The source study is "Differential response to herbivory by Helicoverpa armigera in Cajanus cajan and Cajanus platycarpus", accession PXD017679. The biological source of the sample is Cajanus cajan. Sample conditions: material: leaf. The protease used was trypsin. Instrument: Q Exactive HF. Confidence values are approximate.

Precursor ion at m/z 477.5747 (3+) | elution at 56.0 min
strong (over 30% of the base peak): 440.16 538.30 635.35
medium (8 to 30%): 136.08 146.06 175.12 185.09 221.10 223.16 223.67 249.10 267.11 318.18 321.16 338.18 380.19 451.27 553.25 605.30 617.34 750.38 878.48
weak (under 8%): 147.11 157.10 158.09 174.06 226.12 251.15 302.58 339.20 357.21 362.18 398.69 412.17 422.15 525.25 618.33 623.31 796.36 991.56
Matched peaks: 136.08 imm Y; 146.06 a1; 157.10 int PS-28; 158.09 y1-17; 174.06 b1; 175.12 y1; 185.09 int PS; 223.16 int HI-28; 249.10 int EH-18; 251.15 int HI; 267.11 int EH; 318.18 y5^2+; 321.16 y2-17; 338.18 y2; 357.21 int IKD; 362.18 int EHI-18; 380.19 int EHI; 398.69 b6^2+; 412.17 a3; 422.15 b3-18; 440.16 b3; 451.27 y3; 525.25 a4; 538.30 y4; 553.25 b4; 617.34 y5-18; 618.33 y5-17; 635.35 y5; 750.38 y6; 796.36 b6; 878.48 y7; 991.56 y8
Proposed peptide: (ac)-MEHIKDPSIYR
Probability: 99%
Molecular formula: C63H99N17O19S | Monoisotopic mass: 1429.7024 Da | Matched intensity: 90% | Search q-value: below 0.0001 | Measured neutral mass: 1429.702 Da | Order not shown by the fragments: E2-H3